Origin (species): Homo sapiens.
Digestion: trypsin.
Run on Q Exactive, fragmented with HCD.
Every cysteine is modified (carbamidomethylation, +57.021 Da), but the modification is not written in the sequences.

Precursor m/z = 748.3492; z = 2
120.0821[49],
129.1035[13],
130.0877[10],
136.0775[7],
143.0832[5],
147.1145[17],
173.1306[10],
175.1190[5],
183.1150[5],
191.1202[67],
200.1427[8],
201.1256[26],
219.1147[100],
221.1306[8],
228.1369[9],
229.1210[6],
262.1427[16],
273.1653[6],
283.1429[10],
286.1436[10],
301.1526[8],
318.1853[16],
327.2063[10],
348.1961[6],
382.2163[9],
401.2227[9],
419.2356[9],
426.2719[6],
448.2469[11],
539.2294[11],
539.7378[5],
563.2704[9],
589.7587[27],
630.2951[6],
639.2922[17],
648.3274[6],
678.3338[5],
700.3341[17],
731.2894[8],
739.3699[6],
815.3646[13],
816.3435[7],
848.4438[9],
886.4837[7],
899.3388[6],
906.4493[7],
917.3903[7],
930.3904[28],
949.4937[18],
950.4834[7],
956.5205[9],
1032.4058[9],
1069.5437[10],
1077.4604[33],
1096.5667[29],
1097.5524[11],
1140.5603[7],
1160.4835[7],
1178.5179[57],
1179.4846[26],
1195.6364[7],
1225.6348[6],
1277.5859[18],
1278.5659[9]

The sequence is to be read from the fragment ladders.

Precursor m/z = 748.3492, charge = 2+, neutral mass = 1494.684 Da.

y ladder as read from the C-terminus, with water plus a proton (19.018) as the base:
y1 147.1145: +128.0967 = K
y2 262.1427: +115.0282 = D
y4 448.2469: +186.1042 = a mass that would fit S + V
y5 563.2704: +115.0235 = D
y6 700.3341: +137.0637 = H
y7 815.3646: +115.0305 = D
y8 930.3904: +115.0258 = D
y9 1077.4604: +147.0700 = F
y10 1178.5179: +101.0575 = T
y11 1277.5859: +99.0680 = V
From: last y ion; to: whole peptide (MH+); difference: 218.11 = a mass that would fit A + F

b series | from N-terminus | start H+ (1.007):
b2 219.1147: +218.1074 = a mass that would fit A + F
b3 318.1853: +99.0706 = V
b4 419.2356: +101.0503 = T

From these steps alone: (218.1074 Da)VTFDDHD(186.1042 Da)DK.

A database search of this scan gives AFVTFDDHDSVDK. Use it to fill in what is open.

The gap of 218.1074 is AF, calculated 218.106.
The gap of 186.1042 is SV, calculated 186.100.
The whole peptide comes to 1494.663 Da, against 1494.684 measured.

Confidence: very strong, 99%
Ion assignments: 120.0821 is imm F; 129.1035 is y1-H2O; 130.0877 is y1-NH3; 147.1145 is y1; 173.1306 is int(VT-CO); 183.1150 is int(VT-H2O); 191.1202 is a2; 201.1256 is int(VT); 219.1147 is b2; 262.1427 is y2; 318.1853 is b3; 348.1961 is int(FVT); 401.2227 is b4-H2O; 419.2356 is b4; 448.2469 is y4; 539.2294 is y9^2; 563.2704 is y5; 589.7587 is y10^2; 630.2951 is y11-H2O^2; 639.2922 is y11^2; 700.3341 is y6; 815.3646 is y7; 930.3904 is y8; 1077.4604 is y9; 1160.4835 is y10-H2O; 1178.5179 is y10; 1277.5859 is y11